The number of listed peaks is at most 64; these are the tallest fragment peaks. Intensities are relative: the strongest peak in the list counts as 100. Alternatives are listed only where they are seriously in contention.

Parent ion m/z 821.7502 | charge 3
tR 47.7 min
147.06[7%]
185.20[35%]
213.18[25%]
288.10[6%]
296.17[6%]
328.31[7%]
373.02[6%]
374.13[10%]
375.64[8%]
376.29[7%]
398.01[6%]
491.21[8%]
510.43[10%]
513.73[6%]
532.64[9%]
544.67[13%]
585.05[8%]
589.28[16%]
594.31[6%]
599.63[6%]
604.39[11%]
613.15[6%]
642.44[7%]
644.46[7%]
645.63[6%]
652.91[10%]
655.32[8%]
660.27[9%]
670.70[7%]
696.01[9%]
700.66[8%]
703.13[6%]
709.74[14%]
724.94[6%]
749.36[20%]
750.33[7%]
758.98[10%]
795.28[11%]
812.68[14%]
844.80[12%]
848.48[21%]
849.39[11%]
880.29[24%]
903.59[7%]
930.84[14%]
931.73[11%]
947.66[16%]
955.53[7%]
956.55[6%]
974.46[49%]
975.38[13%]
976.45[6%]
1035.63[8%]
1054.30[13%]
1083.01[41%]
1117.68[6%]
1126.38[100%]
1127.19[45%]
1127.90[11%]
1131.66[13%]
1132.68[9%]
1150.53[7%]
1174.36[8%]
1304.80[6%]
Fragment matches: y(1) (147.06), a(2) (185.20), b(2) (213.18), y(7) (589.28), b(6) (604.39), b(13) 2+ (660.27), y(21) 3+ (703.13), b(14) 2+ (709.74), y(8) (749.36), y(8) isotope (750.33), b(15) 2+ (758.98), y(16) 2+ (795.28), y(17) 2+ (844.80), y(9) (848.48), y(9) isotope (849.39), y(18) 2+ (880.29), y(19) 2+ (930.84), y(10) (947.66), y(20) 2+ (974.46), y(21) 2+ (1054.30), y(22) 2+ (1083.01), y(23) 2+ (1126.38)
Best hit: VLSGC[Carbamidomethyl]STAVTRGEVVVVC[Carbamidomethyl]GPSGSGK, 99%
Chemical formula: C101H175N31O36S2
Calculated monoisotopic mass: 2462.2257 Da
Precursor error: +1.2 ppm
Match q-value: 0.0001
Measured neutral mass: 2462.229 Da

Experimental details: The sample under study is from Methylorubrum extorquens PA1. The sample: strain: PA1; material: bacterial cells. Proteins were proteolysed with trypsin. Fragment spectra were generated by HCD and measured on Orbitrap Fusion. Fragment masses are of low resolution, good to about 0.5 m/z.